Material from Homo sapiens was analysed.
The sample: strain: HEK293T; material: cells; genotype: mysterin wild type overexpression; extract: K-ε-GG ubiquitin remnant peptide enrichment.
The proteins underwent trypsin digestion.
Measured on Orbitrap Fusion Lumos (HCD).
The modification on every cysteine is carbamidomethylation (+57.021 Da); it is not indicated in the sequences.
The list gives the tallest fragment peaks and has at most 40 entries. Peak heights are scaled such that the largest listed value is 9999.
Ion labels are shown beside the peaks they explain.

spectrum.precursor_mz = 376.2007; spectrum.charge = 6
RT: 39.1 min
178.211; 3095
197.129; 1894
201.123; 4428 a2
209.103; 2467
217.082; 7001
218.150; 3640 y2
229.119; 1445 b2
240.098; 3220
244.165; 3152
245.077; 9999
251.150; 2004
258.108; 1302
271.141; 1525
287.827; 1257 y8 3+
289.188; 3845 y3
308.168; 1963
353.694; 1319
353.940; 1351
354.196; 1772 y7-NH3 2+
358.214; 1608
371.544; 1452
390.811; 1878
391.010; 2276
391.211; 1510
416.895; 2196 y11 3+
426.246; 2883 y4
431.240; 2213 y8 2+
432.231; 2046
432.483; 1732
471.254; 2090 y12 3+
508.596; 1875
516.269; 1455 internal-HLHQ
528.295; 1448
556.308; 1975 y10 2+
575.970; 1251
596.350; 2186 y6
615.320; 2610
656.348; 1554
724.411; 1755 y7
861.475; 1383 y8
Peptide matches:
* VEQIK(gg)EYHHLHQAVHAAK: 0.99
PTMs: a diglycine remnant of ubiquitin on K5 | Monoisotopic mass: 2251.1610 Da | Precursor mass error: -0.2 ppm | Intensity explained: 36% | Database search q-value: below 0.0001 | Taxon: Homo sapiens | Measured neutral mass: 2251.161 Da | Stretches of unproven order: V1-E2, Q3-E6, H9-L10, A13-V14, A17-K18